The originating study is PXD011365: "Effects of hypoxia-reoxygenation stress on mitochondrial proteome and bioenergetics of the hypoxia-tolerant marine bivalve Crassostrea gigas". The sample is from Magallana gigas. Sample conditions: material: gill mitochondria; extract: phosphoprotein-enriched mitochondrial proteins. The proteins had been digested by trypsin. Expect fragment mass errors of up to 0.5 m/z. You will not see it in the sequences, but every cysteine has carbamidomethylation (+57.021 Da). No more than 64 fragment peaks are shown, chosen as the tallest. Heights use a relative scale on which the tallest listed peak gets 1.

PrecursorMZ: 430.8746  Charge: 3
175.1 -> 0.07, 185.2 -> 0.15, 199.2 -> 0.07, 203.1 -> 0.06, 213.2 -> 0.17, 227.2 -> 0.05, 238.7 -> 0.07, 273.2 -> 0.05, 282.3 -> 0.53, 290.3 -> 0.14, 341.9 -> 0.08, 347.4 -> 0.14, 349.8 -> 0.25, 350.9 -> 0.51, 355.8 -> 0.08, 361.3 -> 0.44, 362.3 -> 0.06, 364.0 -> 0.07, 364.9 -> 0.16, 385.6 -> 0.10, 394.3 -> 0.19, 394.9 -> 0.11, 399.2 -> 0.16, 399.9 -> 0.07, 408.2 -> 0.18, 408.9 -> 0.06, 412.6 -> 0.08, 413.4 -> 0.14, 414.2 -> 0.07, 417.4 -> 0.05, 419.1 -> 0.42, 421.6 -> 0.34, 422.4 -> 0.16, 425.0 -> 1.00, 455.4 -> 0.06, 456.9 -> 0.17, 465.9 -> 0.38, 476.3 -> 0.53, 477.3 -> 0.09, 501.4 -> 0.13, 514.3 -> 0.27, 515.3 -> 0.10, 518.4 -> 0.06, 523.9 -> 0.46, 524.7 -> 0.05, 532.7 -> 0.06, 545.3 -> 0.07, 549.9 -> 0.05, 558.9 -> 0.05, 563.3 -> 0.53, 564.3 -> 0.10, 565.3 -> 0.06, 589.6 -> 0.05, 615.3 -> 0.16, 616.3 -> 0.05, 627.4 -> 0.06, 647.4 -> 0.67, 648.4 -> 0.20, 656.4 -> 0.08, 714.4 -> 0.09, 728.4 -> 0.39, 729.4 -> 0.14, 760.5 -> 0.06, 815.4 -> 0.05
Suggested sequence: IIHGSGYSDADR (confidence 99%)
Precursor error: +1.5 ppm
Backbone bonds with an ion: 6 of 11
Species: Magallana gigas
Order taken from the database: H3-Y7
Fragment annotation: y1 175.1, y2 290.3, y3 361.3, y4 476.3, y4 2+ 238.7, y5 563.3, y5 2+ 282.3, b2 227.2, b7 728.4, b7 2+ 364.9, b8 815.4, b8 2+ 408.2, b9 2+ 465.9, b10 2+ 501.4, b11 2+ 558.9, y5-H2O 545.3, b9-H2O 2+ 456.9, a2 199.2, b7-H2O 2+ or y10 3+ 355.8, precursor-H2O 3+ 425.0, y3 M+1 362.3, y4 M+1 477.3, y5 M+1 564.3, b7 M+1 729.4